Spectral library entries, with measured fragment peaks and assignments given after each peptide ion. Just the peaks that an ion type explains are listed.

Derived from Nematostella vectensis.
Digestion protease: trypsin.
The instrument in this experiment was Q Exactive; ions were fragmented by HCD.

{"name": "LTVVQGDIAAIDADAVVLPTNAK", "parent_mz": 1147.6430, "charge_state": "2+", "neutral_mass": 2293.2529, "Mz": [197.13,215.14,228.13,296.20,301.11,314.21,385.28,400.18,413.28,513.27,530.30,643.38,695.38,713.38,742.45,808.45,826.46,841.52,912.56,968.55,1027.59,1098.61,1213.65,1326.73,1397.77,1468.81,1581.90,1696.92,1753.94,1864.98,1881.98], "intensity": [9,9,8,37,5,13,7,6,12,5,100,37,5,12,21,7,8,6,7,5,5,10,32,21,25,35,8,5,20,6,6], "annotation": ["b2-H2O","b2","int VQ","b3-H2O","int QGD","b3","a4","int VQGD","b4","y5-NH3","y5","y6","b7-H2O","b7","y7","b8-H2O","b8","y8","y9","b10","y10","y11","y12","y13","y14","y15","y16","y17","y18","y19-NH3","y19"]}
Match probability: 0.99